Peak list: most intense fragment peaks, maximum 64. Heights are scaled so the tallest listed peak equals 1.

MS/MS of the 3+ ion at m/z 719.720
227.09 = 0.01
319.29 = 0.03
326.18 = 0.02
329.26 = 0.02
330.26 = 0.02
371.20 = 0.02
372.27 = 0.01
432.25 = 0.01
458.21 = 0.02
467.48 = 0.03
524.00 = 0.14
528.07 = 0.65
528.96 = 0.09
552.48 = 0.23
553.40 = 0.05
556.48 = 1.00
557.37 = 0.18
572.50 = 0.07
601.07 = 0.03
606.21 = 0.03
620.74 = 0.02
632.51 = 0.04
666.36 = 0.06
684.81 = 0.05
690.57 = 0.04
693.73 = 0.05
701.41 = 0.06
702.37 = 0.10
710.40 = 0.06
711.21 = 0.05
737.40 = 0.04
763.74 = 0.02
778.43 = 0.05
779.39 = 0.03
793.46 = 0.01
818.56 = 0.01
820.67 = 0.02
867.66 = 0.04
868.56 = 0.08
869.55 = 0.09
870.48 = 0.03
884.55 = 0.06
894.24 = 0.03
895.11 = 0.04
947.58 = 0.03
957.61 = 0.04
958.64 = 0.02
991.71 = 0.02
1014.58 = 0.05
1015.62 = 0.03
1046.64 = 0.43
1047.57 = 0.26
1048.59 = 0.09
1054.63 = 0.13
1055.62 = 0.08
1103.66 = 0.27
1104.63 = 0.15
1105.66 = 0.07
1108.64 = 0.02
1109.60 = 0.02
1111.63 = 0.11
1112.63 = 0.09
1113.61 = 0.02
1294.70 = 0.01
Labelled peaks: 371.20 [y3 +PVR] | 632.51 [y5 +NF] | 957.61 [y8 +PVE] | 1054.63 [y9 +P] | 528.07 [y9²⁺] | 778.43 [b6] | 1103.66 [b9 +PEV] | 601.07 [b10²⁺ +P] | 763.74 [b13²⁺ +PVE] | 820.67 [b14²⁺ +N] | 894.24 [b15²⁺ +F] | 552.48 [b9²⁺ or b4] | 779.39 [b6 isotope] | 958.64 [y8 isotope] | 1055.62 [y9 isotope] | 1104.63 [b9 isotope]
Top hit: (cam)-TQQHILPEVPPVENFPVR (speculative, 35%) or TQQHILPEVPPVE(cam)NFPVR (speculative, 30%) or TQQH(cam)ILPEVPPVENFPVR (speculative, 5%)
These differ only in where the modification sits.

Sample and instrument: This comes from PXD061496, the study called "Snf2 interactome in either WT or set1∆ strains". Organism of origin: Saccharomyces cerevisiae. The sample: material: Snf2-GFP affinity purification; extract: GFP nanobody pull-down, in-gel trypsin digest. Cleaved with trypsin. Analysis was carried out on Orbitrap Fusion. Fragment tolerance: 0.5 m/z.